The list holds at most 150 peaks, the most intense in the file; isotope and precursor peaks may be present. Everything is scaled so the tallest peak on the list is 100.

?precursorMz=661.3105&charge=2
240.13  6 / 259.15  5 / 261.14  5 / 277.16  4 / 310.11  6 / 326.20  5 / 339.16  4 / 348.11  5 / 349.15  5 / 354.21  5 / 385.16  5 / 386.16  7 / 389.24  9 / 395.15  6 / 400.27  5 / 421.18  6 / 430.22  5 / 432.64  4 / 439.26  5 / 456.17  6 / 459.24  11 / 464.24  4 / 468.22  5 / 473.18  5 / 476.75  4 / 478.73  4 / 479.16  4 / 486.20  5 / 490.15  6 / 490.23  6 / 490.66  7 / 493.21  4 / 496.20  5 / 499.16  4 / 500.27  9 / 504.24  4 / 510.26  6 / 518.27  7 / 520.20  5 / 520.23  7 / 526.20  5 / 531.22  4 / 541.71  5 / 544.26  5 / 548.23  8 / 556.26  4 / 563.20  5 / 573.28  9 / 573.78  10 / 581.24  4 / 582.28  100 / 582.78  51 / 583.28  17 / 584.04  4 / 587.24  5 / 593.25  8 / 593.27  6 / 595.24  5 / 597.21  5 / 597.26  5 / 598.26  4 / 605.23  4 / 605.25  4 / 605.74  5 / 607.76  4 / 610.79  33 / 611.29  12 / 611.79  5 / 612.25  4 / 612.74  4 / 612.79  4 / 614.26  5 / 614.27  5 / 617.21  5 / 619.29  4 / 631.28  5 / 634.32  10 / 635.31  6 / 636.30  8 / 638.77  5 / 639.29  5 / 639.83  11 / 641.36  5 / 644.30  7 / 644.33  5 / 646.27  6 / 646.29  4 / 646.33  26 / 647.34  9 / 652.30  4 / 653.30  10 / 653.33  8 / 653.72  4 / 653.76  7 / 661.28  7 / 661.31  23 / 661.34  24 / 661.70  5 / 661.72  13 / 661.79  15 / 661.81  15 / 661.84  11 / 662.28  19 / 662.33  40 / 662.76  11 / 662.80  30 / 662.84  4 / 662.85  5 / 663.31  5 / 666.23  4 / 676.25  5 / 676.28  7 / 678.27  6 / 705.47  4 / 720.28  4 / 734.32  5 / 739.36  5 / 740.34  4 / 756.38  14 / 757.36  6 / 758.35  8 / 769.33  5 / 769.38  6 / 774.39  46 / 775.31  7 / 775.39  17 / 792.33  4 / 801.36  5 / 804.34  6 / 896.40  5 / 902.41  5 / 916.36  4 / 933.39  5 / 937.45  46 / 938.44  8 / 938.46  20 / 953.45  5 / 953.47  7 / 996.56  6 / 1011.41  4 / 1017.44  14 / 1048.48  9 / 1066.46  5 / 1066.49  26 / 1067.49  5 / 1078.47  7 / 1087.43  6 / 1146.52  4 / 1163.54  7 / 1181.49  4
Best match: TGPEYQQELEK
ID confidence: very strong
Alternative assignments: none
Formula: C57H88N14O22 | Calculated mass: 1320.6198 Da | Share of listed intensity explained: 43% | Cleavages seen: 8 of 10 | Measured neutral mass: 1320.606 Da | Specificity: one end was not made by the enzyme | Order not shown by the fragments: L9-K11
What each peak is: 389.24 [y3] | 518.27 [y4] | 646.33 [y5] | 774.39 [y6] | 937.45 [y7] | 1066.49 [y8] | 1163.54 [y9] | 582.28 [y9^2] | 610.79 [y10^2] | 385.16 [b4] | 548.23 [b5] | 676.28 [b6] | 804.34 [b7] | 933.39 [b8] | 500.27 [y4-18] | 756.38 [y6-18] | 757.36 [y6-17] | 1048.48 [y8-18] | 1146.52 [y9-17] | 573.28 [y9-18^2] | 916.36 [b8-17] | 520.23 [a5] | 652.30 [prec-18^2] | 661.31 [prec^2] | 386.16 [QQE internal] | 573.78 [y9-18^2+i] | 582.78 [y9^2+i] | 583.28 [y9^2+2i] | 611.29 [y10^2+i] | 611.79 [y10^2+2i] | 647.34 [y5+i] | 775.39 [y6+i] | 938.46 [y7+i] | 1067.49 [y8+i]

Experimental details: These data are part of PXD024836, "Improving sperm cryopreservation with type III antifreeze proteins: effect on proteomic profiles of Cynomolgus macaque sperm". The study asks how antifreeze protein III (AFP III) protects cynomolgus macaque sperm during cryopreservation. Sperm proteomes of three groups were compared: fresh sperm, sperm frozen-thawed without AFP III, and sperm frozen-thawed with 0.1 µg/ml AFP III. The sample: organism: Macaca fascicularis; material: sperm. Digest: trypsin. The data come from timsTOF Pro.